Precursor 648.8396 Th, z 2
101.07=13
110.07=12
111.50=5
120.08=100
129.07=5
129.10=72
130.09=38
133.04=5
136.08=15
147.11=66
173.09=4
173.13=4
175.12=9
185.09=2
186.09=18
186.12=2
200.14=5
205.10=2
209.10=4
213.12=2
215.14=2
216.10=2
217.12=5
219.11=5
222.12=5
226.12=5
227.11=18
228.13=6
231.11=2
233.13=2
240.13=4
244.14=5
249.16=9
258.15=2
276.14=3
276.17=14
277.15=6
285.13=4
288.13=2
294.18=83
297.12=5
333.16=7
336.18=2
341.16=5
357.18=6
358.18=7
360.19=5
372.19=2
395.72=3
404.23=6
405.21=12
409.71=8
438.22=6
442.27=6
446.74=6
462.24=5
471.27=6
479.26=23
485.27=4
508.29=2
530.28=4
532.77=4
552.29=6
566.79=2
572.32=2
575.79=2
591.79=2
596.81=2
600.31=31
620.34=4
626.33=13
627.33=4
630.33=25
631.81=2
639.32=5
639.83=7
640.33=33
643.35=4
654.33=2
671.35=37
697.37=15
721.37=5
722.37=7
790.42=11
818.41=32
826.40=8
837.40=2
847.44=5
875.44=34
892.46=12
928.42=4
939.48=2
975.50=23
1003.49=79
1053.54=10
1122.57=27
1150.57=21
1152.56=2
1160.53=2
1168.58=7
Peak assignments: [(147.11, "y1 +K"), (294.18, "y2 +F"), (479.26, "y4 +GQ"), (626.33, "y5 +F"), (697.37, "y6 +A"), (826.40, "y7 +E"), (1053.54, "y9 +NI"), (244.14, "b2 +SR"), (358.18, "b3 +N"), (471.27, "b4 +I"), (600.31, "b5 +E"), (671.35, "b6 +A"), (336.18, "b6^2"), (818.41, "b7 +F"), (409.71, "b7^2"), (875.44, "b8 +G"), (438.22, "b8^2"), (1003.49, "b9 +Q"), (1150.57, "b10 +F"), (575.79, "b10^2"), (129.10, "y1-H2O"), (130.09, "y1-NH3"), (276.17, "y2-H2O"), (277.15, "y2-NH3"), (404.23, "y3-H2O"), (405.21, "y3-NH3"), (462.24, "y4-NH3"), (596.81, "y10-NH3^2"), (227.11, "b2-NH3"), (341.16, "b3-NH3"), (654.33, "b6-NH3"), (566.79, "b10-H2O^2"), (572.32, "a5"), (643.35, "a6"), (790.42, "a7"), (847.44, "a8"), (975.50, "a9"), (1122.57, "a10"), (639.83, "precursor-H2O^2"), (640.33, "precursor-NH3^2"), (186.09, "GQ internal"), (200.14, "NI-CO internal"), (205.10, "FG internal"), (219.11, "AF internal"), (228.13, "NI internal"), (276.14, "QF internal"), (333.16, "FGQ internal"), (357.18, "NIE internal"), (101.07, "imm(Q)"), (120.08, "imm(F)")]
Top hit: SRNIEAFGQFK
Assignment confidence: confident
Other candidates: none close
PTMs: none; Calculated monoisotopic mass: 1295.6622 Da; Precursor mass error: +1.9 ppm; Intensity explained: 79%; Cleavages seen: 9 of 10; Organism: Felis catus; Measured neutral mass: 1295.665 Da; Residues the ladder does not order: S1-R2

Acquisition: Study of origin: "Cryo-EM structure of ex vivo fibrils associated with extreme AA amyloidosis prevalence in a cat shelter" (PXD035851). The biological source of the sample is Felis catus. AA amyloid fibrils were extracted post-mortem from the kidney of a domestic short hair cat that died of renal failure in a shelter with high AA amyloidosis prevalence. The fibril extract was analysed by cryo-EM for structure and by LC-MS/MS to identify the fibril protein (serum amyloid A). There is a single proteomics run and no comparison groups. Recorded for this sample: strain: domestic short hair; material: kidney; health: AA amyloidosis with renal failure; setting: animal shelter. Enzyme: trypsin. The mass spectrometer used was Q Exactive, with HCD as the fragmentation method.